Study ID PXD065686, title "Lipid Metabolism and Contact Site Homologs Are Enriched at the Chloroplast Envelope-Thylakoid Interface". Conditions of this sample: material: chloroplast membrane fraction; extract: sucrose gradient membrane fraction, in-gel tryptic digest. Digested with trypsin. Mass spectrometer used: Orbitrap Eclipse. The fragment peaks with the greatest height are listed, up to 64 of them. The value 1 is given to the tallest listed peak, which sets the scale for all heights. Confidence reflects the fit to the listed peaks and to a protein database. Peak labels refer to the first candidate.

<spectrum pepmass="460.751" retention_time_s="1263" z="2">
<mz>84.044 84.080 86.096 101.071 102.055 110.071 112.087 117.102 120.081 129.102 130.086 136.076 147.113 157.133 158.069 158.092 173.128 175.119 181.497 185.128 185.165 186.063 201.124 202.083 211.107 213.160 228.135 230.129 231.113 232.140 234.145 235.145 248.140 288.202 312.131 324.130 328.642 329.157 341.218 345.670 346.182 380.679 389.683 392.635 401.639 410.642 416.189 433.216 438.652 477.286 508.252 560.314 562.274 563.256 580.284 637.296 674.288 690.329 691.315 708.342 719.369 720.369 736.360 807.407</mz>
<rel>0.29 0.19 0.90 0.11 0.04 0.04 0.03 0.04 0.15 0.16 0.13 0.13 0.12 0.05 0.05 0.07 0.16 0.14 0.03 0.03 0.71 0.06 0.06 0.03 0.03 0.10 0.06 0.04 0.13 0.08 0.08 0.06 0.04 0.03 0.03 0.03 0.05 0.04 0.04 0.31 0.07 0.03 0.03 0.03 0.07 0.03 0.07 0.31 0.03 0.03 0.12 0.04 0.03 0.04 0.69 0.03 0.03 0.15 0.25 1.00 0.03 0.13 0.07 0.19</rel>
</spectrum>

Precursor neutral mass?
919.487 Da, calculated as (m/z − 1.00728) × 2.

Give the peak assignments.
175.12 y1 +R, 232.14 y2 +G, 346.18 y3 +N, 433.22 y4 +S, 580.28 y5 +F, 708.34 y6 +Q, 807.41 y7 +V, 213.16 b2 +IV, 341.22 b3 +Q, 158.09 y1-NH3, 329.16 y3-NH3, 416.19 y4-NH3, 562.27 y5-H2O, 563.26 y5-NH3, 690.33 y6-H2O, 691.32 y6-NH3, 345.67 y6-H2O(2+), 185.17 a2, 202.08 internal SN, 228.14 internal VQ, 84.04 immonium Q-NH3, 86.10 immonium L/I, 101.07 immonium Q, 112.09 immonium R-NH3, 120.08 immonium F

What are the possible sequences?
IVQFSNGR - 99%

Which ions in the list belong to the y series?
y1, y2, y3, y4, y5, y6 and y7.

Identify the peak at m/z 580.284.
The ion y5 accounts for m/z 580.284: the last 5 residues (FSNGR), charge 1+.